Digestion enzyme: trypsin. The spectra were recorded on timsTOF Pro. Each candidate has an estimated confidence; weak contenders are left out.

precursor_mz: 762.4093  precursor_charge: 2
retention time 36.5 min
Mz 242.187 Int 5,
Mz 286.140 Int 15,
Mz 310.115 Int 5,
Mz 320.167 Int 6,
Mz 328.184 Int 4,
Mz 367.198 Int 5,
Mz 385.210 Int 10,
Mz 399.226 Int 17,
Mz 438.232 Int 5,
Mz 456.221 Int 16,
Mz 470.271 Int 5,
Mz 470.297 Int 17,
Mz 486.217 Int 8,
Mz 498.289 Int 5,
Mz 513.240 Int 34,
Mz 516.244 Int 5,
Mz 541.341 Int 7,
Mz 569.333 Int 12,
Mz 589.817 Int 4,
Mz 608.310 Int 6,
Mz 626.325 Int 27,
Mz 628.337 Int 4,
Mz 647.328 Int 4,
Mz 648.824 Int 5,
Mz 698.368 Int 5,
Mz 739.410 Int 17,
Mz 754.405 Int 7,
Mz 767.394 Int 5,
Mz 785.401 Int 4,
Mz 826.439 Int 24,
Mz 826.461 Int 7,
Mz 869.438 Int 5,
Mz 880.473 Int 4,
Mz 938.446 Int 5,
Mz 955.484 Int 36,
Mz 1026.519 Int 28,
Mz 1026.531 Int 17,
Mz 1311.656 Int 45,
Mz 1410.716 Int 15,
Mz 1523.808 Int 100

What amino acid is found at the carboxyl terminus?
The residue is lysine (K).

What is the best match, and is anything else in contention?
LVDGLAESIIGHDGK
Probability: 0.99
Not ruled out: none close

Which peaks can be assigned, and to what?
286.14 [internal-DGL]; 310.12 [internal-GHD]; 328.18 [b3]; 367.20 [b4-H2O]; 385.21 [b4]; 456.22 [y4]; 470.30 [a5]; 498.29 [b5]; 513.24 [y5]; 569.33 [b6]; 589.82 [y12-H2O++]; 608.31 [y6-H2O]; 626.33 [y6]; 647.33 [y13-H2O++]; 698.37 [b7]; 739.41 [y7]; 767.39 [b8-H2O]; 785.40 [b8]; 826.44 [y8]; 880.47 [b9-H2O]; 938.45 [y9-NH3]; 955.48 [y9]; 1026.52 [y10]; 1311.66 [y13]; 1410.72 [y14]; 1523.81 [prec]

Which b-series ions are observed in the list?
b3, b4, b5, b6, b7 and b8.